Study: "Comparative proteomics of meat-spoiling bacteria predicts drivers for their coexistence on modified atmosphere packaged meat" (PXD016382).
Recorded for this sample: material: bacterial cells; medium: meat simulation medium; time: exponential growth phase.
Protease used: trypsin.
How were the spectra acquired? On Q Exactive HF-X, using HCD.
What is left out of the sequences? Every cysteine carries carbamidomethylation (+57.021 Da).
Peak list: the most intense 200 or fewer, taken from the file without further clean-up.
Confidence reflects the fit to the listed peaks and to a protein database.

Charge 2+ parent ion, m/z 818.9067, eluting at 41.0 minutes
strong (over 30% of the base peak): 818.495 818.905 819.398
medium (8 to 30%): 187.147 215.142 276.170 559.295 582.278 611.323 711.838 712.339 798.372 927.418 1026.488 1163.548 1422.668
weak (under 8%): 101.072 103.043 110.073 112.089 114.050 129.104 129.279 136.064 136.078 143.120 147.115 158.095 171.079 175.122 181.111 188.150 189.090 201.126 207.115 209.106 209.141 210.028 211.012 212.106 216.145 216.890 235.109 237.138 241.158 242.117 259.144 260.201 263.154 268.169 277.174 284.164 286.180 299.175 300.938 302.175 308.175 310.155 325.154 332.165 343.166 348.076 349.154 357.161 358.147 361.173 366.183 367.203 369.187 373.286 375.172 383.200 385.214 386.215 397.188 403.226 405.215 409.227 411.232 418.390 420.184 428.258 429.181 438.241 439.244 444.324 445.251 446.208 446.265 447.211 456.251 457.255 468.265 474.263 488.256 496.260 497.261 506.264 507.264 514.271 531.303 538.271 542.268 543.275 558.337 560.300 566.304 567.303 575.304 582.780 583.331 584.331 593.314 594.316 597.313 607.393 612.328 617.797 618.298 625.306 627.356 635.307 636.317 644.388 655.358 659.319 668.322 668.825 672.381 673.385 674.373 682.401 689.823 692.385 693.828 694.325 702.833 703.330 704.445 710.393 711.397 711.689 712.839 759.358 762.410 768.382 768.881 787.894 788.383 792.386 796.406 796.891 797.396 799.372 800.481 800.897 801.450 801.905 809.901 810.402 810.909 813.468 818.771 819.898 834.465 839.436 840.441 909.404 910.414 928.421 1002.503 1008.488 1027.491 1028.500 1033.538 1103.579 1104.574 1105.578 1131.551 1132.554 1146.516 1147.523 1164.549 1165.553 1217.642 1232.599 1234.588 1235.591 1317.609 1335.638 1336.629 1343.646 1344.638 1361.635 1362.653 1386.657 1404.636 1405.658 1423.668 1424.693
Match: TISTAHVEYETETR (confidence 0.99)
Formula: C69H109N19O27 | Precursor mass error: +15.2 ppm | Backbone bonds with an ion: 13 of 13 | Source protein: Elongation factor Tu (tuf, A0A1D2KGU1) | Residues: 62-75 | Protein's organism: Brochothrix thermosphacta | Observed mass: 1635.799 Da | Residues the ladder does not order: none
Explained peaks:
110.07,H immonium
112.09,R-NH3 immonium
136.08,Y immonium
158.10,y1-NH3+
171.08,int(ST-H2O)
175.12,y1+
181.11,int(AH-CO)
187.15,a2+
188.15,a2+ M+1
189.09,int(ST)
201.13,int(IS)
209.11,int(AH)
209.14,int(HV-CO)
215.14,b2+
216.15,b2+ M+1
237.14,int(HV)
259.14,y2-NH3+
276.17,y2+
277.17,y2+ M+1
284.16,b3-H2O+
302.18,b3+
308.18,int(AHV)
310.16,int(TAH)
366.18,int(HVE)
385.21,b4-H2O+
386.22,b4-H2O+ M+1
397.19,int(STAH)
403.23,b4+
405.22,y3+
409.23,int(TAHV)
446.27,a5+
456.25,b5-H2O+
457.26,b5-H2O+ M+1
474.26,b5+
488.26,y4-H2O+
506.26,y4+
507.26,y4+ M+1
582.28,y9++
582.78,y9++ M+1
583.33,a6+
584.33,a6+ M+1
593.31,b6-H2O+
594.32,b6-H2O+ M+1
611.32,b6+
612.33,b6+ M+1
617.80,y10++
618.30,y10++ M+1
635.31,y5+
659.32,y11-H2O++
668.32,y11++
668.83,y11++ M+1
682.40,a7+
692.39,b7-H2O+
702.83,y12-H2O++
703.33,y12-H2O++ M+1
710.39,b7+
711.40,b7+ M+1
711.84,y12++
712.34,y12++ M+1
712.84,y12++ M+2
768.38,y13++
768.88,y13++ M+1
798.37,y6+
799.37,y6+ M+1
809.90,p-H2O++
810.40,p-H2O++ M+1
810.91,p-H2O++ M+2
818.91,p++
839.44,b8+
840.44,b8+ M+1
909.40,y7-H2O+
910.41,y7-H2O+ M+1
927.42,y7+
928.42,y7+ M+1
1002.50,b9+
1026.49,y8+
1027.49,y8+ M+1
1028.50,y8+ M+2
1131.55,b10+
1132.55,b10+ M+1
1146.52,y9-NH3+
1147.52,y9-NH3+ M+1
1163.55,y9+
1164.55,y9+ M+1
1165.55,y9+ M+2
1232.60,b11+
1234.59,y10+
1235.59,y10+ M+1
1335.64,y11+
1361.64,b12+
1422.67,y12+
1423.67,y12+ M+1